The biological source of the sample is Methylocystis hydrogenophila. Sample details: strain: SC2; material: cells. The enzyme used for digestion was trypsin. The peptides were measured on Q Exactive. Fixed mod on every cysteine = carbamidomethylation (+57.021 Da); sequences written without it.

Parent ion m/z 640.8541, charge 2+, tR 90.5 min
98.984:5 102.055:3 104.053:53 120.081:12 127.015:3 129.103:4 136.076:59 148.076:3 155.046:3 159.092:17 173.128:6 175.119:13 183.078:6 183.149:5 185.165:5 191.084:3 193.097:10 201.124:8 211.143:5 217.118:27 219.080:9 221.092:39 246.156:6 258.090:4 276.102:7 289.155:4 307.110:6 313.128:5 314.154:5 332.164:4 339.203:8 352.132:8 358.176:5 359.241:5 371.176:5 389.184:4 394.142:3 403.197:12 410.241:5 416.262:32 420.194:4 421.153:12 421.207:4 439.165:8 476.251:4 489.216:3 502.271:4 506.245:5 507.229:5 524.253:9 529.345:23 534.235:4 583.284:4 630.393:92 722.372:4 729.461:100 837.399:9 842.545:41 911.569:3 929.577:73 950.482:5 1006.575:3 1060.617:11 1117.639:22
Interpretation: YGMSLVTLGLAR
Match confidence: 0.99
Could also be: n/a
PTMs: none
Chemical formula: C57H97N15O16S
Calculated mass: 1279.6958 Da
Precursor mass error: -1.7 ppm
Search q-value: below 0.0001
Protein match: NAD(P)-dependent oxidoreductase (F7D13_05005, A0ABX6EF87)
Neutral mass: 1279.694 Da
Order taken from the database: none
Annotated peaks: 104.05: Imm-M | 136.08: Imm-Y | 173.13: internal SL-CO | 175.12: y(1) | 191.08: internal MS-CO | 193.10: a(2) | 201.12: internal SL | 219.08: internal MS | 221.09: b(2) | 246.16: y(2) | 258.09: internal GMS-H2O | 276.10: internal GMS | 314.15: internal MSL-H2O | 332.16: internal MSL | 352.13: b(3) | 359.24: y(3) | 389.18: internal GMSL | 416.26: y(4) | 421.15: b(4)-H2O | 439.17: b(4) | 529.35: y(5) | 534.24: b(5)-H2O | 630.39: y(6) | 729.46: y(7) | 842.55: y(8) | 911.57: y(9)-H2O | 929.58: y(9) | 1060.62: y(10) | 1117.64: y(11)